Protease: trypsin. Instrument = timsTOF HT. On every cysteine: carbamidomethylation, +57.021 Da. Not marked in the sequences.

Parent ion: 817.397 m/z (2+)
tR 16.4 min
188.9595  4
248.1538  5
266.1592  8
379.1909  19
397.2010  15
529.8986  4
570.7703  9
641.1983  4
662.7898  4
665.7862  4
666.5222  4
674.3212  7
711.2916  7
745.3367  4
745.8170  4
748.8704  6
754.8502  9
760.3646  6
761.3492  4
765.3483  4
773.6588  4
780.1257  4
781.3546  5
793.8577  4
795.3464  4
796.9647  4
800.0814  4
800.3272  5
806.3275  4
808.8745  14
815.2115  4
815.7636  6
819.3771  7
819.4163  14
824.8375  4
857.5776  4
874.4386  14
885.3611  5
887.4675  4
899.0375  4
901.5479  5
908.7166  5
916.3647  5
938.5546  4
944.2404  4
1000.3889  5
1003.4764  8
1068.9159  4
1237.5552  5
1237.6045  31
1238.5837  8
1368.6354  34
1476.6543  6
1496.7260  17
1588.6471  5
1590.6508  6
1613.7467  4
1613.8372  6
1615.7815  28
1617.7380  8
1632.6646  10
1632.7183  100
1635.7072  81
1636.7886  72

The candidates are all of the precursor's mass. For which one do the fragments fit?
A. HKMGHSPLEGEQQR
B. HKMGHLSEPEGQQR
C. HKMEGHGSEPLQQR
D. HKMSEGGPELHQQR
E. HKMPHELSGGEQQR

It's E: HKMPHELSGGEQQR.

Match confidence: near certain
Peak annotations: 248.1538 is b2-H2O | 266.1592 is b2 | 379.1909 is b3-H2O | 397.2010 is b3 | 570.7703 is y10 2+ | 674.3212 is y6 | 748.8704 is y13 2+ | 760.3646 is b6 | 761.3492 is y7 | 808.8745 is precursor-NH3 2+ | 874.4386 is y8 | 1003.4764 is y9 | 1237.6045 is y11 | 1368.6354 is y12 | 1496.7260 is y13